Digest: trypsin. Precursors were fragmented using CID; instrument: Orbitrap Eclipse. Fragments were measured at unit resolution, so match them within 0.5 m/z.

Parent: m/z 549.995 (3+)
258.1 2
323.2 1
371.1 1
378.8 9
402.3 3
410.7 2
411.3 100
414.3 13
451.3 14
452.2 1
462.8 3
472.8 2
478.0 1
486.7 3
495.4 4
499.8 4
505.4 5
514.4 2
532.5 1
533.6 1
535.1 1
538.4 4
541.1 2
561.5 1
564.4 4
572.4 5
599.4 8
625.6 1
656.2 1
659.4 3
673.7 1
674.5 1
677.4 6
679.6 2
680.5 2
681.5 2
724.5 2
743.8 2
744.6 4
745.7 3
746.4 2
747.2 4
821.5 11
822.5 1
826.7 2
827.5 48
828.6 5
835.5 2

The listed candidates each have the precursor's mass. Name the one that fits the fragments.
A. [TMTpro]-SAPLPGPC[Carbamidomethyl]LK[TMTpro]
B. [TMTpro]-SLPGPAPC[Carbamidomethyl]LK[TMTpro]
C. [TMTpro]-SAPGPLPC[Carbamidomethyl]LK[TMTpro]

[TMTpro]-SLPGPAPC[Carbamidomethyl]LK[TMTpro], choice B. In terms of matched b and y ions, the counts are 8 for A, 10 for B and 7 for C.

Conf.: 99%
What each peak is: 378.8 b5++ | 411.3 y4++ | 414.3 b6++ | 451.3 y1 | 452.2 y1 M+1 | 462.8 b7++ | 495.4 y6++ | 505.4 b2 | 564.4 y2 | 572.4 y8++ | 599.4 b9++ | 659.4 b4 | 821.5 y4 | 822.5 y4 M+1 | 827.5 b6 | 828.6 b6 M+1